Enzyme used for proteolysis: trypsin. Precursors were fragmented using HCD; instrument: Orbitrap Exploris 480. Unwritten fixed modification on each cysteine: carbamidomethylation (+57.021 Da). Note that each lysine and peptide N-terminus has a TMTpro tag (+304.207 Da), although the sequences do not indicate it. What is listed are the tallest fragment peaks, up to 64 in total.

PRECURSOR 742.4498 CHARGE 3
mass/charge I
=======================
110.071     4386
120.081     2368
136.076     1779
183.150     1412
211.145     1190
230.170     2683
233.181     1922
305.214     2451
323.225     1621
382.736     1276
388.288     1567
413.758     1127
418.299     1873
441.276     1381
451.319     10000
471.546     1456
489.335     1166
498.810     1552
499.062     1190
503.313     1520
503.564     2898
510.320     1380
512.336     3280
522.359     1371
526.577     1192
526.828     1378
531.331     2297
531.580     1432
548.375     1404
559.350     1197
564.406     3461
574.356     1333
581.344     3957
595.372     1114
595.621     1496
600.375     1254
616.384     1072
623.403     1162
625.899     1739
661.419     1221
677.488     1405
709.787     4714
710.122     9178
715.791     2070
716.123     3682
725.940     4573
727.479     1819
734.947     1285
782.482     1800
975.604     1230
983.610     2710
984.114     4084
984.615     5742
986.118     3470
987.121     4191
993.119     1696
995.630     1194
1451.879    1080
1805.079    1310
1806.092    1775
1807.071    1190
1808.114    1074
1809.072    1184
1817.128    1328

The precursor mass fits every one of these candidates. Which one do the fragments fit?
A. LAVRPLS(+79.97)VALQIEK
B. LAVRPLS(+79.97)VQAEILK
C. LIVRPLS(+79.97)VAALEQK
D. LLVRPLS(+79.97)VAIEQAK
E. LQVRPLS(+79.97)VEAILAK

B

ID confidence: 0.99
Assigned peaks: whole tag = 305.214, b1 = 418.299, y1 = 451.319, b2 = 489.335, y6^2 = 503.313, b7-98^2 = 512.336, y2 = 564.406, b9-98^2 = 625.899, b10-98^2 = 661.419, y3 = 677.488, p-98^3 = 709.787, p-98^3+i = 710.122, b11-98^2 = 725.940, b4-17 = 727.479, b12-98^2 = 782.482